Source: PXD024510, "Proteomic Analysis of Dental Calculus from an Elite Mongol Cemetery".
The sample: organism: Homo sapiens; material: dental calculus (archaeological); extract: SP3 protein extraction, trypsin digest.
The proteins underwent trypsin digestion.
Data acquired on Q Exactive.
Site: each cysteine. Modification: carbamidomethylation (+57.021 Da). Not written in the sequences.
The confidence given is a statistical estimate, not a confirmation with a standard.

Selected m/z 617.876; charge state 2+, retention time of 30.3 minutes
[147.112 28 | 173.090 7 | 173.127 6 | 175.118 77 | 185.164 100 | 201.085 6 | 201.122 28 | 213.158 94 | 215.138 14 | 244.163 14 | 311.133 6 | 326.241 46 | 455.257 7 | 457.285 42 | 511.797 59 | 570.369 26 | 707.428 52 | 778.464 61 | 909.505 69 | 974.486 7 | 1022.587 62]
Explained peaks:
- 147.112: y1
- 244.163: y2
- 570.369: y5
- 707.428: y6
- 909.505: y8
- 455.257: y8 2+
- 1022.587: y9
- 511.797: y9 2+
- 213.158: b2
- 326.241: b3
- 457.285: b4
- 778.464: b7
- 185.164: a2
Best match: VILMAHLGRPK
Chance of being right: 0.99
Intensity explained: 81%
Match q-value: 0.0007
Neutral mass: 1233.737 Da